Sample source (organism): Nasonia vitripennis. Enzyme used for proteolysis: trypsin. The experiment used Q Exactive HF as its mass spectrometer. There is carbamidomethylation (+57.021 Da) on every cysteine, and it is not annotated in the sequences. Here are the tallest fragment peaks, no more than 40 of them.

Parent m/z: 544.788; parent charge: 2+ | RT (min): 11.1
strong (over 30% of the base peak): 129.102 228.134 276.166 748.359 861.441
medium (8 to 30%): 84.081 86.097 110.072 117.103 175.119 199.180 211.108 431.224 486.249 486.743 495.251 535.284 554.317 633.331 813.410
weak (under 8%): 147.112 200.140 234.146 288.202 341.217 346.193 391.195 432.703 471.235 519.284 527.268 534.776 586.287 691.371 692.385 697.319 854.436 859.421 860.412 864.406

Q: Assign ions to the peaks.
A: 84.081 -> K-NH3 immonium, 86.097 -> L/I immonium, 175.119 -> y1, 200.140 -> a2, 211.108 -> b2-NH3, 228.134 -> b2, 276.166 -> y2, 341.217 -> b3, 391.195 -> y3, 431.224 -> y7++, 486.249 -> y8-H2O++, 486.743 -> y8-NH3++, 495.251 -> y8++, 519.284 -> y4, 633.331 -> y5, 748.359 -> y6, 813.410 -> b7, 861.441 -> y7

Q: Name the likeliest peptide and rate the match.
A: VQIDNKDTR
Confidence: 99%

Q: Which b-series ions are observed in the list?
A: b2, b3 and b7.

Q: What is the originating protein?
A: Coatomer subunit delta (A0A7M7G9J5), residues 320 to 328.

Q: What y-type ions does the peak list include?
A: y1, y2, y3, y4, y5, y6, y7 and y8.